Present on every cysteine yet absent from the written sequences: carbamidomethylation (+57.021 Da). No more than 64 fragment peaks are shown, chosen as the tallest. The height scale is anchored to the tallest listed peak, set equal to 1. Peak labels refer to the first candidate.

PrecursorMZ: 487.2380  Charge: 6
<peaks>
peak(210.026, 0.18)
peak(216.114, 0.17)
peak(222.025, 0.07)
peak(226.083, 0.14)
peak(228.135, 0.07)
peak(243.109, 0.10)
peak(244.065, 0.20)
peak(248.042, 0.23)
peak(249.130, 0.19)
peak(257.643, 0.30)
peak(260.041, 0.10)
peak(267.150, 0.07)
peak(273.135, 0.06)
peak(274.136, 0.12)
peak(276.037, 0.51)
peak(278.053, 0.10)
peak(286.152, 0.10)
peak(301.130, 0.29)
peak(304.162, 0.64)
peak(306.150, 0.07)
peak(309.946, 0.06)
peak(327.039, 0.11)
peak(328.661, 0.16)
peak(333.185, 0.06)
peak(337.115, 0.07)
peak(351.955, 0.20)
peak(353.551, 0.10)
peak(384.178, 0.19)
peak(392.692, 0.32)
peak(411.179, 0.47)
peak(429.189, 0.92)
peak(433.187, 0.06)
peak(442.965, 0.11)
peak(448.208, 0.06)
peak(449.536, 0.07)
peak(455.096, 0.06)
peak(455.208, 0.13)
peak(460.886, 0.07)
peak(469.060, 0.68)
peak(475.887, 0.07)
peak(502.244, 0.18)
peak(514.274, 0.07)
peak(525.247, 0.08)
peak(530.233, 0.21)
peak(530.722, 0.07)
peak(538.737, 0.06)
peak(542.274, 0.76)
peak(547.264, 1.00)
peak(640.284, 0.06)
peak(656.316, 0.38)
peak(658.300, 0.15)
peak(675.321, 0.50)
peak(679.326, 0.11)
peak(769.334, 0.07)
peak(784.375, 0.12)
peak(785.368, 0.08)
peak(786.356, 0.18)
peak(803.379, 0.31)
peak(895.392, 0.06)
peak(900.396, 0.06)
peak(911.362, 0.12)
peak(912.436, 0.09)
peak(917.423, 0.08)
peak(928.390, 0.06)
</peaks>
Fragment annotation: nothing assigned
Possible peptides: no peptide assigned

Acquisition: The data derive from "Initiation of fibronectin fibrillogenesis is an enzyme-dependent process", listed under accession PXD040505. In terms of species, the sample is from Homo sapiens. Digested with trypsin. Ion dissociation was performed by HCD.